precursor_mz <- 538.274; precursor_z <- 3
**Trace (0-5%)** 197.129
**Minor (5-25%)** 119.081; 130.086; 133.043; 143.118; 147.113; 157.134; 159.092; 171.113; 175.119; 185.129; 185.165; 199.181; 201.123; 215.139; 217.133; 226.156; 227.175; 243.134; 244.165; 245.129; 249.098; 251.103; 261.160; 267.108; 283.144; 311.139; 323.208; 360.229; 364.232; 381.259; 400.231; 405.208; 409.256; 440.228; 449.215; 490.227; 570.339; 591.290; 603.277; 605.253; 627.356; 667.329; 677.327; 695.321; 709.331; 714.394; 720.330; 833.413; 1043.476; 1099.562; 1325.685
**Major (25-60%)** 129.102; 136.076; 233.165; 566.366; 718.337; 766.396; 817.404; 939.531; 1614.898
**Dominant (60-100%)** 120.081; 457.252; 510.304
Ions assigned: 175.12: y1+, 400.23: y4+, 457.25: y5+, 570.34: y6+, 627.36: y7+, 714.39: y8+, 267.11: b2+, 1043.48: b10+, 440.23: y5-NH3+, 249.10: b2-H2O+, 449.22: b4-H2O+, 677.33: b6-H2O+, 120.08: Imm-F
Interpretation: EHTVLDFGSGLGGPAR, 0.90
Intensity explained: 27%
Backbone bonds with an ion: 7 of 15
Observed mass: 1611.800 Da
Order not fixed by the main ion series: E1-H2, T3-G8, G13-A15

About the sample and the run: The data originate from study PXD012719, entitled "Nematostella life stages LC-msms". The material is from Nematostella vectensis. Cleaved with trypsin. Measurements were performed with Q Exactive as the instrument. Fragments with a clear isotope pattern were recalculated as singly charged ions.